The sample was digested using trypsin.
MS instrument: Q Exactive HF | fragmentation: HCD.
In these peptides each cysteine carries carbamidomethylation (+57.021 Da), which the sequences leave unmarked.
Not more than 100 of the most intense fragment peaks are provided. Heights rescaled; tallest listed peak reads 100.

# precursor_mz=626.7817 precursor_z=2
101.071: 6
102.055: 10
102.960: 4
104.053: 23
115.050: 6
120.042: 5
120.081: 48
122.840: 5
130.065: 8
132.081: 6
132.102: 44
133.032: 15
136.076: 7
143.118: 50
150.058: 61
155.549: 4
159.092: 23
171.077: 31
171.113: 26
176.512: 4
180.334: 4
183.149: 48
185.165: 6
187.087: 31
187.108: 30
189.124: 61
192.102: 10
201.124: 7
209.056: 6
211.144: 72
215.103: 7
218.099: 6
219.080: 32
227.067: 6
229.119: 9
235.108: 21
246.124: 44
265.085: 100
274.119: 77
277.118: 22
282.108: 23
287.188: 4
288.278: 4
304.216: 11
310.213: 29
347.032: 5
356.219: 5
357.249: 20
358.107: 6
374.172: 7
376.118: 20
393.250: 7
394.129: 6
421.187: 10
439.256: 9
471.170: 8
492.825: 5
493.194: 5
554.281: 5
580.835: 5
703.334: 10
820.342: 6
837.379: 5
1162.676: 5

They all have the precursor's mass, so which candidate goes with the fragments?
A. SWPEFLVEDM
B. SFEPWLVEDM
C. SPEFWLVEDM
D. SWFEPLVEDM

The answer is SWFEPLVEDM, option D.

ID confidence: 99%
Peak identities:
102.055: E immonium
104.053: M immonium
120.081: F immonium
150.058: y1+
159.092: W immonium
246.124: a2+
265.085: y2+
274.119: b2+
310.213: PLV internal
374.172: FEP internal
376.118: y3-H2O+
394.129: y3+
421.187: b3+
439.256: EPLV internal
493.194: y4+
554.281: PLVED internal
703.334: y6+